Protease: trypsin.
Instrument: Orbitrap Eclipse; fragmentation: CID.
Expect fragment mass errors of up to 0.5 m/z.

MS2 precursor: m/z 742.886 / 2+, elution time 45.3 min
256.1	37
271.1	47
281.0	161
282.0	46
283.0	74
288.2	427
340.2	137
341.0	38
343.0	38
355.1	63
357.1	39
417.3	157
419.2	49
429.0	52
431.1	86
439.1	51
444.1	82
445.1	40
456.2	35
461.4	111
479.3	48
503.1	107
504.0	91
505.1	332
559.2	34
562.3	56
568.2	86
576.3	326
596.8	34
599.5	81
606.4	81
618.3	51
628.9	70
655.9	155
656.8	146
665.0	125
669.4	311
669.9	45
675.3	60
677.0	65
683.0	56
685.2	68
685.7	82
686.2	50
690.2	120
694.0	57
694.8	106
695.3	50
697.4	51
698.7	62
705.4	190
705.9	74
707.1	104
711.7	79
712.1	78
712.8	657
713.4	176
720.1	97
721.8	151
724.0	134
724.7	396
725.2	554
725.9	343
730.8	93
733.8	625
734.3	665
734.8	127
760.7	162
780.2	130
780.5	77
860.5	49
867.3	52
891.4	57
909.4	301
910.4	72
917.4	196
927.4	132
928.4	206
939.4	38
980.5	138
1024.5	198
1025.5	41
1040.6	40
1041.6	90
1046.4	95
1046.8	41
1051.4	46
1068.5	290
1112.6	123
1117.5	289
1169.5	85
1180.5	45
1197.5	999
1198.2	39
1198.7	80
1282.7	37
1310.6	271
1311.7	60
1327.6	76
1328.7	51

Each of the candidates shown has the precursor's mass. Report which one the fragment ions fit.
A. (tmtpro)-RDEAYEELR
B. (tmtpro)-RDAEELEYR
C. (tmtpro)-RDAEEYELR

A
Compare the matched b and y ions: 15 for A, 8 for B and 13 for C.

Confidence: 99%
Assigned peaks: 271.1 -> y2-NH3, 288.2 -> y2, 417.3 -> y3, 461.4 -> b1, 576.3 -> b2, 599.5 -> b7^2, 655.9 -> b8^2, 705.4 -> b3, 734.3 -> precursor-H2O^2, 780.2 -> y6, 891.4 -> y7-H2O, 909.4 -> y7, 910.4 -> y7 isotope, 939.4 -> b5, 1024.5 -> y8, 1025.5 -> y8 isotope, 1040.6 -> a6, 1051.4 -> b6-NH3, 1068.5 -> b6, 1180.5 -> b7-NH3, 1197.5 -> b7, 1282.7 -> a8, 1310.6 -> b8, 1311.7 -> b8 isotope